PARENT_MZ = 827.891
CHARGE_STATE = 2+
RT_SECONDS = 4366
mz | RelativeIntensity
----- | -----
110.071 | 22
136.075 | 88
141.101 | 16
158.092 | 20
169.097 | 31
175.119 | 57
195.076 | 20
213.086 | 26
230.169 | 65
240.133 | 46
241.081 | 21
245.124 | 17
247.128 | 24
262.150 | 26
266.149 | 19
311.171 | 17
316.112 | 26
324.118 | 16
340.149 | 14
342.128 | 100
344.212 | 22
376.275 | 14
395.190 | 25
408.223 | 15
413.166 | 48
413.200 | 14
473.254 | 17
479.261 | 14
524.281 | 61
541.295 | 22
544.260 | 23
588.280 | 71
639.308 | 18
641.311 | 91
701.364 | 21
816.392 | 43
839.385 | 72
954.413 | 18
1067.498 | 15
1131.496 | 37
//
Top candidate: [TMT6plex]-NEDLN[Deamidated]AEDVYSR 99%
Modifications: a TMT 6/10/11-plex tag on the N-terminus and deamidation on N5 | Chemical formula: C66[13C]4H108N17[15N]O28 | Monoisotopic mass: 1653.7685 Da | Cleavages seen: 9 of 11 | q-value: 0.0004 | Protein's organism: Homo sapiens | Neutral mass: 1653.767 Da | Residues whose order the peaks leave open: A6-E7, V9-Y10
Ions assigned: Imm-Y (136.08) | y1-NH3 (158.09) | y1 (175.12) | cleaved tag (230.17) | y2-NH3 (245.12) | y2 (262.15) | internal-N[Deamidated]AE (316.11) | b1 (344.21) | b2 (473.25) | y4 (524.28) | b3 (588.28) | y5 (639.31) | b4 (701.36) | b5 (816.39) | y7 (839.39) | y8 (954.41) | y9 (1067.50) | b8 (1131.50)

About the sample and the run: Sample: Homo sapiens. Sample conditions: strain: KKU-100; material: biliary tract cancer cells; extract: whole proteome. Peptides were produced with trypsin as the protease. The instrument was Q Exactive.